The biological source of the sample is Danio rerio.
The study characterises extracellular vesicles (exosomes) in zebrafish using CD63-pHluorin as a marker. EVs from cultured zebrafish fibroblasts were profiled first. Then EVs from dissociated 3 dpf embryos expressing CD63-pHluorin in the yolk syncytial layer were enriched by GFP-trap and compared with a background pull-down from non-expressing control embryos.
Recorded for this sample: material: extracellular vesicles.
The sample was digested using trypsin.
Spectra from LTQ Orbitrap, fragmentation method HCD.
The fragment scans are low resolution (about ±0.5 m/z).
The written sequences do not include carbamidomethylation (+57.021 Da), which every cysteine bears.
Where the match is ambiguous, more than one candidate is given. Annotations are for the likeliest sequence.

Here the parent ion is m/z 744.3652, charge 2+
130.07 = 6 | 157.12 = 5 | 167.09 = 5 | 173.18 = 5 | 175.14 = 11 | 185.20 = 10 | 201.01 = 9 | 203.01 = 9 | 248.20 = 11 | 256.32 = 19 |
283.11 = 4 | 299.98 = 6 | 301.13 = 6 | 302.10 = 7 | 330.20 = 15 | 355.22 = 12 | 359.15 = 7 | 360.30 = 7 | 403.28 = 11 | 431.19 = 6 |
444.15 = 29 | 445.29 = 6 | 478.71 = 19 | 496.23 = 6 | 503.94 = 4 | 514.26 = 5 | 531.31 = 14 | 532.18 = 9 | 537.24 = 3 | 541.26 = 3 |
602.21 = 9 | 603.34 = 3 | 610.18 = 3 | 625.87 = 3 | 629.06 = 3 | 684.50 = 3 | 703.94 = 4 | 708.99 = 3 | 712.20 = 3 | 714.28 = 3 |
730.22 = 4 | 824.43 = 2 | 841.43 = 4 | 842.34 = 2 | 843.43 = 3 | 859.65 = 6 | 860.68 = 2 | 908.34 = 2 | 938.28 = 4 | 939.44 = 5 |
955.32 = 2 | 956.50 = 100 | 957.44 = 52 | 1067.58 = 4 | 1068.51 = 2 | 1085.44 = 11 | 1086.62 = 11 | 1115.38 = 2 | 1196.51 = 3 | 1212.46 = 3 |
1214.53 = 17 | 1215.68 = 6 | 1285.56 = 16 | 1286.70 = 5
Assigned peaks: y2 +TK (248.20), y4 +PV (444.15), y5 +S (531.31), y6 +A (602.21), y9 +PEQ (956.50), y9(2+) (478.71), y10 +E (1085.44), y11 +E (1214.53), y12 +A (1285.56), b2 +TT (203.01), b4 +AE (403.28), b6 +EP (629.06), y1-NH3 (130.07), y3-NH3 (330.20), y7-H2O (712.20), y8-H2O (841.43), y10-H2O (1067.58), y11-H2O (1196.51), b2-H2O (185.20), b3-H2O (256.32), a2 (175.14), y4 M+1 (445.29), y6 M+1 (603.34), y11 M+1 (1215.68), y12 M+1 (1286.70)
ID: TTAEEPEQASPVTK, almost certain
Modified residues: none
Calculated mass: 1486.7151 Da
Mass error: +0.5 ppm
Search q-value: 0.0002
Species: Danio rerio
Neutral mass: 1486.716 Da
Order not fixed by the main ion series: E7-Q8, P11-V12, T13-K14